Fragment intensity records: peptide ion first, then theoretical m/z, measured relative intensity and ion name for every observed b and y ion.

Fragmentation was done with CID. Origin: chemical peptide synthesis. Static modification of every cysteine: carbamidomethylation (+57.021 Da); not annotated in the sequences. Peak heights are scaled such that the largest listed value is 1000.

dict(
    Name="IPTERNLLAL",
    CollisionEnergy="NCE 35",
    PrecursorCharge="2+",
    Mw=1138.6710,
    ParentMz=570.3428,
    ms2=[(203.139, 137, "y2+"), (211.144, 47, "b2+"), (312.192, 13, "b3+"), (316.223, 34, "y3+"), (350.229, 7, "y6++"), (356.193, 111, "b6++"), (412.735, 418, "b7++"), (414.751, 2, "y7++"), (429.307, 8, "y4+"), (441.234, 22, "b4+"), (469.277, 292, "b8++"), (504.795, 589, "b9++"), (513.801, 1000, "y9++"), (543.350, 16, "y5+"), (597.336, 46, "b5+"), (699.451, 58, "y6+"), (711.378, 125, "b6+"), (824.462, 420, "b7+"), (828.494, 47, "y7+"), (929.541, 239, "y8+"), (937.547, 559, "b8+"), (1008.584, 107, "b9+"), (1026.594, 114, "y9+")]
)

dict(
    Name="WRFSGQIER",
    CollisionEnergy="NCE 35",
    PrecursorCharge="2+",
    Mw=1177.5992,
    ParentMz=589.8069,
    ms2=[(175.119, 170, "y1+"), (273.156, 8, "y4++"), (289.148, 4, "b4++"), (304.162, 58, "y2+"), (317.658, 11, "b5++"), (343.188, 241, "b2+"), (345.182, 4, "y6++"), (381.688, 19, "b6++"), (417.246, 45, "y3+"), (438.230, 18, "b7++"), (490.256, 39, "b3+"), (496.767, 109, "y8++"), (502.751, 18, "b8++"), (545.304, 52, "y4+"), (577.288, 65, "b4+"), (602.326, 130, "y5+"), (634.310, 44, "b5+"), (689.358, 313, "y6+"), (762.368, 290, "b6+"), (836.426, 1000, "y7+"), (875.452, 250, "b7+"), (992.527, 2, "y8+"), (1004.495, 667, "b8+")]
)

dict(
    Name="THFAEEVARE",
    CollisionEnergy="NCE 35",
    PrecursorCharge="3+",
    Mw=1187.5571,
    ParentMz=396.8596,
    ms2=[(120.061, 9, "b2++"), (148.060, 153, "y1+"), (188.103, 10, "y3++"), (229.113, 9, "b4++"), (237.637, 282, "y4++"), (239.114, 34, "b2+"), (293.635, 230, "b5++"), (302.158, 84, "y5++"), (304.162, 115, "y2+"), (358.156, 355, "b6++"), (366.680, 34, "y6++"), (375.199, 1000, "y3+"), (386.182, 27, "b3+"), (402.198, 1, "y7++"), (407.690, 667, "b7++"), (443.209, 98, "b8++"), (457.219, 109, "b4+"), (474.267, 452, "y4+"), (521.259, 307, "b9++"), (544.262, 8, "y9++"), (586.262, 579, "b5+"), (603.310, 103, "y5+"), (715.305, 324, "b6+"), (732.352, 1, "y6+"), (803.389, 1, "y7+"), (814.373, 8, "b7+")]
)

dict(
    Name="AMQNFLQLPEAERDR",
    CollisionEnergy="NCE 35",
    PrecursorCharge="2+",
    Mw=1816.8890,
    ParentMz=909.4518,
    ms2=[(290.146, 31, "y2+"), (331.143, 27, "b3+"), (436.715, 9, "y7++"), (445.186, 48, "b4+"), (446.247, 137, "y3+"), (493.257, 17, "y8++"), (557.286, 212, "y9++"), (575.290, 163, "y4+"), (592.255, 241, "b5+"), (613.828, 159, "y10++"), (646.327, 354, "y5+"), (687.362, 246, "y11++"), (705.339, 188, "b6+"), (744.384, 390, "y12++"), (764.882, 75, "b13++"), (775.369, 129, "y6+"), (808.413, 202, "y13++"), (822.396, 42, "b14++"), (833.397, 159, "b7+"), (872.422, 458, "y7+"), (946.482, 257, "b8+"), (985.506, 197, "y8+"), (1043.534, 41, "b9+"), (1172.577, 62, "b10+"), (1226.649, 76, "y10+"), (1243.614, 98, "b11+"), (1372.657, 76, "b12+"), (1373.717, 53, "y11+"), (1487.760, 23, "y12+"), (1528.758, 46, "b13+"), (1615.819, 6, "y13+"), (1643.785, 1000, "b14+")]
)

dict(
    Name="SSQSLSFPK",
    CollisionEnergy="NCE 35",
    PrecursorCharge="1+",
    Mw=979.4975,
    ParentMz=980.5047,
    ms2=[(303.130, 97, "b3+"), (390.162, 148, "b4+"), (391.234, 845, "y3+"), (478.266, 1000, "y4+"), (503.246, 120, "b5+"), (590.278, 216, "b6+"), (591.350, 342, "y5+"), (678.382, 474, "y6+"), (737.346, 476, "b7+"), (806.441, 201, "y7+"), (834.399, 78, "b8+"), (893.473, 47, "y8+")]
)

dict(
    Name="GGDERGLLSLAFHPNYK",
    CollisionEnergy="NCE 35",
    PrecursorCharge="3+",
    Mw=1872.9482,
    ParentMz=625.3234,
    ms2=[(230.077, 6, "b3+"), (258.114, 2, "b5++"), (261.140, 10, "y4++"), (310.176, 61, "y2+"), (329.669, 127, "y5++"), (399.709, 28, "b8++"), (403.203, 80, "y6++"), (424.219, 78, "y3+"), (438.722, 190, "y7++"), (443.225, 26, "b9++"), (495.264, 154, "y8++"), (499.767, 71, "b10++"), (515.221, 23, "b5+"), (521.272, 1000, "y4+"), (535.285, 97, "b11++"), (538.780, 194, "y9++"), (572.242, 44, "b6+"), (595.322, 68, "y10++"), (608.820, 45, "b12++"), (658.331, 349, "y5+"), (677.349, 662, "b13++"), (680.375, 67, "y12++"), (685.326, 109, "b7+"), (725.875, 38, "b14++"), (758.425, 106, "y13++"), (782.897, 241, "b15++"), (798.410, 177, "b8+"), (805.399, 617, "y6+"), (822.946, 109, "y14++"), (864.429, 475, "b16++"), (876.436, 490, "y7+"), (880.460, 12, "y15++"), (885.442, 246, "b9+"), (989.520, 74, "y8+"), (998.527, 204, "b10+"), (1069.564, 210, "b11+"), (1076.552, 97, "y9+"), (1189.636, 5, "y10+"), (1216.632, 189, "b12+"), (1353.691, 19, "b13+")]
)

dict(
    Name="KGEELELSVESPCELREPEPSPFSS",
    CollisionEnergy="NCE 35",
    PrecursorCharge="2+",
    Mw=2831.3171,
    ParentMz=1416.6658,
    ms2=[(437.203, 199, "y4+"), (444.209, 68, "b4+"), (524.235, 45, "y5+"), (557.293, 174, "b5+"), (621.288, 734, "y6+"), (686.336, 406, "b6+"), (750.330, 37, "y7+"), (794.364, 68, "b14++"), (799.420, 599, "b7+"), (816.372, 25, "y14++"), (847.383, 492, "y8+"), (886.452, 381, "b8+"), (924.409, 39, "y16++"), (976.426, 150, "y9+"), (985.520, 615, "b9+"), (993.478, 24, "b17++"), (1017.460, 50, "y18++"), (1114.563, 1000, "b10+"), (1132.527, 692, "y10+"), (1138.523, 156, "y20++"), (1198.568, 201, "b21++"), (1201.595, 861, "b11+"), (1245.611, 557, "y11+"), (1259.586, 47, "y22++"), (1298.647, 128, "b12+"), (1320.629, 64, "b23++"), (1352.618, 63, "y24++"), (1364.145, 163, "b24++"), (1374.654, 609, "y12+")]
)

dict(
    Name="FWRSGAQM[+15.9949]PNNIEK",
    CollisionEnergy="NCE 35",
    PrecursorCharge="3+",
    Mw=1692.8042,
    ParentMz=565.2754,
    ms2=[(195.123, 3, "y3++"), (245.632, 4, "b3++"), (252.145, 11, "y4++"), (276.155, 84, "y2+"), (289.148, 6, "b4++"), (309.166, 6, "y5++"), (317.658, 9, "b5++"), (334.155, 53, "b2+"), (353.177, 25, "b6++"), (357.693, 197, "y6++"), (389.239, 23, "y3+"), (417.206, 161, "b7++"), (431.210, 136, "y7++"), (490.724, 525, "b8++"), (495.240, 69, "y8++"), (503.282, 40, "y4+"), (539.250, 18, "b9++"), (577.288, 9, "b4+"), (596.272, 14, "b10++"), (602.785, 24, "y11++"), (617.325, 26, "y5+"), (634.310, 18, "b5+"), (653.293, 36, "b11++"), (680.836, 268, "y12++"), (705.347, 90, "b6+"), (709.835, 51, "b12++"), (714.378, 1000, "y6+"), (773.875, 152, "y13++"), (774.357, 182, "b13++"), (833.405, 115, "b7+"), (861.413, 213, "y7+"), (980.441, 79, "b8+"), (989.472, 5, "y8+"), (1060.509, 1, "y9+"), (1191.536, 1, "b10+")]
)